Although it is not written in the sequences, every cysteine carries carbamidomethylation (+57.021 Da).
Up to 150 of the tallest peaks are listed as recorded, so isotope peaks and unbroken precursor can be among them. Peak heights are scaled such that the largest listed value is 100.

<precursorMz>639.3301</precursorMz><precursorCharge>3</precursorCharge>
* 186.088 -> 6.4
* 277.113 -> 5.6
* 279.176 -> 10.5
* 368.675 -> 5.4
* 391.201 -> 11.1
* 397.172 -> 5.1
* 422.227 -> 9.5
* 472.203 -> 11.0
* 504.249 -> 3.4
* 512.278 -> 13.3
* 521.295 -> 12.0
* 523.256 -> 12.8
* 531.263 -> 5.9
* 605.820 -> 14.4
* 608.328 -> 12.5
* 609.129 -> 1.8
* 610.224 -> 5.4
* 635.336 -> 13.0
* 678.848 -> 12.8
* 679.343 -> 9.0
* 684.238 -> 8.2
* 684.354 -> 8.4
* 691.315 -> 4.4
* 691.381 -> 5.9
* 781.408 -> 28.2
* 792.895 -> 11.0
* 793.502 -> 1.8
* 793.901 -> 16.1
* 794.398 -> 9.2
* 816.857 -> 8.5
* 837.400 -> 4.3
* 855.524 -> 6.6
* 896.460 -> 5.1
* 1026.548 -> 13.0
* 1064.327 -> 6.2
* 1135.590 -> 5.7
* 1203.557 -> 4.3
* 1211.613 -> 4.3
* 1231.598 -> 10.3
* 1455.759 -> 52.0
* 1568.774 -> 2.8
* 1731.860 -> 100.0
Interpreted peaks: [(422.23, "y4"), (521.30, "y5"), (684.35, "y6"), (781.41, "y7"), (391.20, "y7^2"), (512.28, "y9^2"), (678.85, "y12^2"), (1455.76, "y13"), (792.90, "y14^2"), (1731.86, "y15"), (1135.59, "b10"), (523.26, "FEVF internal")]
Candidate: AIFEVFGEKNPYVSSTK (confident)
PTMs: none; Monoisotopic mass: 1914.9727 Da; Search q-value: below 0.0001; Precursor neutral mass: 1914.968 Da

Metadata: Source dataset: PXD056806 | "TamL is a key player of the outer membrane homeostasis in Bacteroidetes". Origin (species): Flavobacterium johnsoniae. Proteins were subjected to digestion with trypsin. The measurements were made on timsTOF Pro.